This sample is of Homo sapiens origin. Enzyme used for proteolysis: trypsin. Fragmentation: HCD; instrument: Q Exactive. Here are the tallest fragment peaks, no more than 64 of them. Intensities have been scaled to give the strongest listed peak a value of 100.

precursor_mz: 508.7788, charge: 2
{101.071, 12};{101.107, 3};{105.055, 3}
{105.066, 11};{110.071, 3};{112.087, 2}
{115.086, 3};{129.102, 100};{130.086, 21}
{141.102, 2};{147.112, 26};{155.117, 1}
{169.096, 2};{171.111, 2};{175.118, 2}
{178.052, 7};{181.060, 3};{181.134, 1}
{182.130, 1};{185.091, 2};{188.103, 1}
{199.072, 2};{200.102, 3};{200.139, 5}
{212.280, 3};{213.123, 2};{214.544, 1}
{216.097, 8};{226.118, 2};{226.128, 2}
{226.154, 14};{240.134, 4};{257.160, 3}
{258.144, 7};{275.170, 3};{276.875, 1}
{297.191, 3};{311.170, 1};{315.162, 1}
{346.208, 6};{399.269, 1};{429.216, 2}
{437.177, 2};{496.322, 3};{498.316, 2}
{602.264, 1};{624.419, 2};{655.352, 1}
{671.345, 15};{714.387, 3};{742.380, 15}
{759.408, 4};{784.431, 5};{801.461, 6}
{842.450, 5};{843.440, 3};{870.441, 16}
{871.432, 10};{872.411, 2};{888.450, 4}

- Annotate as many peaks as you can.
  147.112 y1, 275.170 y2, 346.208 y3, 801.461 y7, 216.097 b2, 429.216 b4, 671.345 b6, 742.380 b7, 870.441 b8, 129.102 y1-H2O, 130.086 y1-NH3, 257.160 y2-H2O, 258.144 y2-NH3, 784.431 y7-NH3, 199.072 b2-NH3, 188.103 a2, 714.387 a7, 842.450 a8, 101.071 Imm-Q, 101.107 Imm-K, 112.087 Imm-R-NH3

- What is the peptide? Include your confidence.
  {"SQGRLEAQK": 0.99}

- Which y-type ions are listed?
  y1, y2, y3 and y7.